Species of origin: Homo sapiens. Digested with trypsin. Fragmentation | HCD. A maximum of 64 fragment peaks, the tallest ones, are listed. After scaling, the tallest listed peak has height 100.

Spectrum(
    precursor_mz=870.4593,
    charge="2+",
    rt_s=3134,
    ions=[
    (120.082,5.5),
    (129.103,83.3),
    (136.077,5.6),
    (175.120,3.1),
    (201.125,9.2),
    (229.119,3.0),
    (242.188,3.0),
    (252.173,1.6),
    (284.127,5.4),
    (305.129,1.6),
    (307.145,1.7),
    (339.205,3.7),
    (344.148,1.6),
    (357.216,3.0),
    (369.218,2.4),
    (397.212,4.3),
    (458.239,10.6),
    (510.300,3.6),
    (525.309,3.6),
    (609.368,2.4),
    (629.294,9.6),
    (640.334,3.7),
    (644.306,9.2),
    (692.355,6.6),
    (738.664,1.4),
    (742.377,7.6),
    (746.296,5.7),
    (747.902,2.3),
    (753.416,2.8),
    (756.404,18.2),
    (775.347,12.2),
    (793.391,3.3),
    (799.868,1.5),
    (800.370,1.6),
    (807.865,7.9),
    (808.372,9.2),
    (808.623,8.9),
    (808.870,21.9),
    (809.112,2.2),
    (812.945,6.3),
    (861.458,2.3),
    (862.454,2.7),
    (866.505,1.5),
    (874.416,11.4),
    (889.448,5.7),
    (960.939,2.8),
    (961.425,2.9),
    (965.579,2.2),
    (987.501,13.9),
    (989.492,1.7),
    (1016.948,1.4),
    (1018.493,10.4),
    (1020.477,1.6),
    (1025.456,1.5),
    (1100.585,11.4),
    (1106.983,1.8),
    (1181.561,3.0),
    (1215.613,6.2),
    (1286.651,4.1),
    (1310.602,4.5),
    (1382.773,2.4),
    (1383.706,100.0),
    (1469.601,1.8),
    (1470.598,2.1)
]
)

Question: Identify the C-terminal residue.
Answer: Residue: arginine (R).

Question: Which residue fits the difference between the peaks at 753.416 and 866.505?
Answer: The observed gap, 113.089, agrees with the residue mass of leucine or isoleucine (L/I), 113.084.

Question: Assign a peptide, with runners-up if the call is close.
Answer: DLKPAN[+0.9840]ILVMGEGPER (99%)

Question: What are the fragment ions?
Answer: y1 = 175.120, y4 = 458.239, y6 = 644.306, y7 = 775.347, y8 = 874.416, y9 = 987.501, y10 = 1100.585, y11 = 1215.613, y12 = 1286.651, y13 = 1383.706, y13++ = 692.355, y14++ = 756.404, y15++ = 812.945, b2 = 229.119, b3 = 357.216, b5 = 525.309, b6 = 640.334, b7 = 753.416, b8 = 866.505, b9 = 965.579, b3-H2O = 339.205, a2 = 201.125, precursor-H2O++ = 861.458, int. LK = 242.188, int. PAN[+0.9840] = 284.127, int. PAN[+0.9840]I = 397.212, int. PAN[+0.9840]IL = 510.300, int. PAN[+0.9840]ILV = 609.368

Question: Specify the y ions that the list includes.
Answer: y1, y4, y6, y7, y8, y9, y10, y11, y12, y13, y14 and y15.

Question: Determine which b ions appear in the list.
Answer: b2, b3, b5, b6, b7, b8 and b9.

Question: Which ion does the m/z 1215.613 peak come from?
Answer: You are looking at y11 at m/z 1215.613, which corresponds to the last 11 residues (NILVMGEGPER), charge 1+.

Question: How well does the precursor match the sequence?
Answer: The deviation from the calculated m/z of 870.4535 is +6.7 ppm.